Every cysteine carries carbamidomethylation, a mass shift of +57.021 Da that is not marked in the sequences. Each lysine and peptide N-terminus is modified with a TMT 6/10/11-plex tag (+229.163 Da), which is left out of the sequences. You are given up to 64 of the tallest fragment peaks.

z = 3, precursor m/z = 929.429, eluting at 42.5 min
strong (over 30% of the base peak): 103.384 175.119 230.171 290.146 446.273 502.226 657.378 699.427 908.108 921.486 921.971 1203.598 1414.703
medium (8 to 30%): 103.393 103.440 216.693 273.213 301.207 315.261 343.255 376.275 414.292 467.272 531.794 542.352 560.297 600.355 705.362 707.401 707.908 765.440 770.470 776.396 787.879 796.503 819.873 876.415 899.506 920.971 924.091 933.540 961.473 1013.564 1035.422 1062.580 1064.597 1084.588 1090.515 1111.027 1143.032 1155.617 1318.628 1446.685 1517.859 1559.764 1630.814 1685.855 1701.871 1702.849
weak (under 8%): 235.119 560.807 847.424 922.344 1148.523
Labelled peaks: y1 175.119; cleaved tag 230.171; y2 290.146; a1 315.261; b1 343.255; b6++ 467.272; y4 502.226; b7++ 531.794; b8++ 560.297; b3 600.355; b4 699.427; b12++ 819.873; b13++ 876.415; y7 922.344; b6 933.540; b7 1062.580; b17++ 1143.032; y9 1148.523
Candidates, best first: {"LQEVPHEGPM(ox)CDLLW(diox)SDPDDR": "75%", "LQEVPHEGP(ox)MCDLLW(diox)SDPDDR": "10%"}

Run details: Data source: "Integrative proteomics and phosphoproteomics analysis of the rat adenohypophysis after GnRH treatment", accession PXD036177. In terms of species, the sample is from Rattus norvegicus. Sample conditions: material: adenohypophysis; multiplexed conditions: negative control and GnRH (gonadorelin) treated. The digestion used trypsin. MS instrument: Q Exactive HF | fragmentation: HCD.